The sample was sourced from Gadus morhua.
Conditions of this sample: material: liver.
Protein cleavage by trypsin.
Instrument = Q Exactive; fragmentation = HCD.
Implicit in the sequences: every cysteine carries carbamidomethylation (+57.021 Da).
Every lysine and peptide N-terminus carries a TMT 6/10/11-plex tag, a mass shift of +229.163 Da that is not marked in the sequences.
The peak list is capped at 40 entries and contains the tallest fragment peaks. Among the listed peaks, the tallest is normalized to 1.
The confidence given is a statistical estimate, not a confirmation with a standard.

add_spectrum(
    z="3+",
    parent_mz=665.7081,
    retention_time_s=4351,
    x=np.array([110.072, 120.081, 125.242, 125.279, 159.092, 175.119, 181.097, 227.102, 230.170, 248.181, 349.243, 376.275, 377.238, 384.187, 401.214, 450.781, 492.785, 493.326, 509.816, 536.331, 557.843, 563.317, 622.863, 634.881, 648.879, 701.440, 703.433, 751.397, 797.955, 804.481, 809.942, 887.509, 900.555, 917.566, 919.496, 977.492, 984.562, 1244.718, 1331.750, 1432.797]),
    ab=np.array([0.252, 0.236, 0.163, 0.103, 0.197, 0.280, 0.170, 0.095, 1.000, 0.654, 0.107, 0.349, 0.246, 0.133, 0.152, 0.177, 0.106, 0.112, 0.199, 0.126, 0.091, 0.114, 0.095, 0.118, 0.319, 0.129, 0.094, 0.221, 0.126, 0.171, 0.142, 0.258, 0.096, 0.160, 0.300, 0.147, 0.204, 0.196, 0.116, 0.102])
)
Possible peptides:
- FWTSPELFKPER	very strong, 99%
Modified residues: only the fixed ones
Molecular formula: C90[13C]8H145N19[15N]2O23
Error: -0.3 ppm
Explained intensity: 47%
Bonds covered: 7 of 11
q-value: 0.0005
Measured neutral mass: 1994.102 Da
Peak identities:
y1 +R	175.119
y3 +PE	401.214
y6++ +LFK	509.816
y8 +PE	1244.718
y8++	622.863
y9 +S	1331.750
y10 +T	1432.797
y11++ +W	809.942
b1 +F	377.238
b2 +W	563.317
b4 +TS	751.397
b6 +PE	977.492
b9++ +LFK	797.955
y3-NH3	384.187
a1	349.243
imm F	120.081
imm W	159.092
cleaved tag	230.170